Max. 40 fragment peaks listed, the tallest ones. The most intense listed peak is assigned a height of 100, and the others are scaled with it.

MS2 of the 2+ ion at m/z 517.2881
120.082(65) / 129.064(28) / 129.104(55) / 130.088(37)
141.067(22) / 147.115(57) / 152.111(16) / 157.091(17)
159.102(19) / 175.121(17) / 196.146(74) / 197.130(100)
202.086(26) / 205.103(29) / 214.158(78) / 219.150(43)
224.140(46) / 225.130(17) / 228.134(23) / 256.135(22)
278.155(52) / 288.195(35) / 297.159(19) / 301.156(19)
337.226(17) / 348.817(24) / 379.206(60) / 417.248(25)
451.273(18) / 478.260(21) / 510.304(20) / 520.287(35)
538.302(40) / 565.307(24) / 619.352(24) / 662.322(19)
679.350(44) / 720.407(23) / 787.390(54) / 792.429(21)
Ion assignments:
147.115 y1 +K
278.155 y2 +M
379.206 y3 +T
565.307 y5 +SV
679.350 y6 +N
792.429 y7 +I
129.104 y1-H2O
130.088 y1-NH3
662.322 y6-NH3
224.140 b2-H2O
337.226 b3-H2O
451.273 b4-H2O
538.302 b5-H2O
214.158 a2
Candidate peptides:
- QLINSVTMK 0.99
Formula: C44H80N12O14S; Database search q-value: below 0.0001; Taxon: Corynebacterium glutamicum

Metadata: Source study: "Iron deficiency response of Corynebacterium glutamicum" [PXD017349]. Source species: Corynebacterium glutamicum ATCC 13032. Conditions of this sample: strain: ATCC 13032; genotype: wild type; material: cells; medium: glucose minimal medium; time: late exponential phase; treatment: regular iron; dose: 36 µM iron. Proteins were subjected to digestion with trypsin. Source instrument: TripleTOF 6600.